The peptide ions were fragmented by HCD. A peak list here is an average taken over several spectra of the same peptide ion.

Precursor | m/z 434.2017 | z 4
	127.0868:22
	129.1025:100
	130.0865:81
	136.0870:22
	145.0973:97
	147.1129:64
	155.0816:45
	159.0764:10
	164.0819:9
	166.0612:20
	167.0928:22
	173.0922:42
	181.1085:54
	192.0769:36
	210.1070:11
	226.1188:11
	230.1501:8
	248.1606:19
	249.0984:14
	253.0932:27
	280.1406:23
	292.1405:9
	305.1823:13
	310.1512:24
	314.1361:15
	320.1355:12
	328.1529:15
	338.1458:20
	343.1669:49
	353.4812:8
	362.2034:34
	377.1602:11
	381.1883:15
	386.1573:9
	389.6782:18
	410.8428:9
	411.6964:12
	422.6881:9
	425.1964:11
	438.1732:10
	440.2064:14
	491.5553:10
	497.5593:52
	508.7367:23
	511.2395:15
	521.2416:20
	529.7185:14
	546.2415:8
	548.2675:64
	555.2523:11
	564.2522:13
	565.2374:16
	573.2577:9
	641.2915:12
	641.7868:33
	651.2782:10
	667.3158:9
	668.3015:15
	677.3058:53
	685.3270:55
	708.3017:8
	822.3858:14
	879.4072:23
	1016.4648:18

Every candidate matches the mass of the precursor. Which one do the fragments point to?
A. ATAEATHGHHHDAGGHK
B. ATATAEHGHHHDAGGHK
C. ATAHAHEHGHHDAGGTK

C, i.e. ATAHAHEHGHHDAGGTK. Matched b and y ions stand at 4 for A, 5 for B and 21 for C.

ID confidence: high
Explained peaks: 129.1025 = y1-H2O, 145.0973 = a2, 130.0865 = y1-NH3, 147.1129 = y1, 548.2675 = y6, 685.3270 = y7, 677.3058 = y13++, 497.5593 = y14+++, 343.1669 = y7++, 155.0816 = b2-H2O, 173.0922 = b2, 362.2034 = y4, 641.7868 = y12++, 253.0932 = HD internal, 310.1512 = TAH internal, 508.7367 = y10++, 280.1406 = AHA internal, 879.4072 = y9, 521.2416 = y15+++, 338.1458 = AHE internal, 248.1606 = y2, 1016.4648 = y10, 381.1883 = b4, 668.3015 = y7-NH3, 822.3858 = y8, 440.2064 = y9++, 564.2522 = y11-H2O++, 305.1823 = y3, 320.1355 = AHE-H2O internal, 411.6964 = y8++, 226.1188 = b3-H2O, 159.0764 = GT internal, 651.2782 = b12++, 292.1405 = TAH-H2O internal, 667.3158 = y7-H2O, 573.2577 = y11++, 230.1501 = y2-H2O